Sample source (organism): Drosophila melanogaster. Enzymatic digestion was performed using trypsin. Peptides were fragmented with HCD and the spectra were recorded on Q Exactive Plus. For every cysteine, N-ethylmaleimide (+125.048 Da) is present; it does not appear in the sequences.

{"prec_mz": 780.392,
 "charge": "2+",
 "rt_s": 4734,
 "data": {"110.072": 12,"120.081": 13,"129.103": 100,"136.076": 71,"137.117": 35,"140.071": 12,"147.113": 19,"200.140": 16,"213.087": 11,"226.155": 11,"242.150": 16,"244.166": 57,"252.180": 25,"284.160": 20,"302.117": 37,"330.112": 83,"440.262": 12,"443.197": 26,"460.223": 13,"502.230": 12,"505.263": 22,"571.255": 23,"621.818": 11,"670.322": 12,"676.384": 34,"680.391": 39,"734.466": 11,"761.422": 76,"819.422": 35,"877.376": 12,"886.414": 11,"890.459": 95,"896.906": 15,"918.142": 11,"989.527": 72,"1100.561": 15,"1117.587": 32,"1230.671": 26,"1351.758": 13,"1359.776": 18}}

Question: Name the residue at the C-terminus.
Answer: K (lysine).

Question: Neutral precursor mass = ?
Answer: The value is 1558.769 Da, the product of (m/z − 1.00728) and 2.

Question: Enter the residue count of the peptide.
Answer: 13 residues in total.

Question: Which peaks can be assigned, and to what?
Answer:
* 147.11 = y1 +K
* 505.26 = y4 +TEQ
* 819.42 = y7 +TNV
* 890.46 = y8 +A
* 989.53 = y9 +V
* 1117.59 = y10 +Q
* 1230.67 = y11 +L
* 330.11 = b2 +TC
* 443.20 = b3 +L
* 571.26 = b4 +Q
* 670.32 = b5 +V
* 129.10 = y1-18
* 1100.56 = y10-17
* 302.12 = a2
* 242.15 = internal LQ

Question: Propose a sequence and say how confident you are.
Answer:
1) TCLQVATNVTEQK [99%]

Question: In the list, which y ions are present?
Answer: y1, y4, y7, y8, y9, y10 and y11.

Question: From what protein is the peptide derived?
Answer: LD25351p (Papss, Q961A8), residues 14 to 26.

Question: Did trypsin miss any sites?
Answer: No site was missed.

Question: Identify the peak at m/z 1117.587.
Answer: m/z: 1117.587 | Ion: y10 | Description: the last 10 residues (QVATNVTEQK), charge 1+